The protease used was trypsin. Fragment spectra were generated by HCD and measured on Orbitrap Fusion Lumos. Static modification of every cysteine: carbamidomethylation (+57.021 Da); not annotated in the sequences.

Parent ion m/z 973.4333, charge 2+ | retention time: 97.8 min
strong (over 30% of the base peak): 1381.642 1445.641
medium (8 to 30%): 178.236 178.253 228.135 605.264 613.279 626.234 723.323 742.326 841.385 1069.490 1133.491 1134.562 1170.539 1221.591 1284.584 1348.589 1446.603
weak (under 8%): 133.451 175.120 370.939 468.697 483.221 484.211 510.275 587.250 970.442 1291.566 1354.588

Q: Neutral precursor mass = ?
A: Subtract 1.00728 from the m/z and multiply the result by 2: 1944.852 Da.

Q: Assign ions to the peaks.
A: 175.12 [y1+ +R], 613.28 [y5+], 742.33 [y6+ +E], 841.39 [y7+ +V], 970.44 [y8+ +E], 1133.49 [y9+ +Y], 1291.57 [y11+ +GT], 1348.59 [y12+ +G], 1445.64 [y13+ +P], 723.32 [y13++], 1170.54 [y10-CH4SO+], 1284.58 [y12-CH4SO+], 1381.64 [y13-CH4SO+], 483.22 [b5-H2O+], 484.21 [b5-NH3+], 228.14 [int. LN]

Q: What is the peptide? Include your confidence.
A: GDLNTPGGTYEVESM[Oxidation]GFR
Certainty: almost certain
Also possible: none

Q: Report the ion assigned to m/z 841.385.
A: m/z 841.385 is y7+: the last 7 residues (VESMGFR), charge 1+.

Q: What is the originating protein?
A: Putative phospholipase B-like 3 (Y54F10AM.8, Q9BL07), residues 489 to 506.

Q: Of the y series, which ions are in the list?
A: y1, y5, y6, y7, y8, y9, y11, y12 and y13.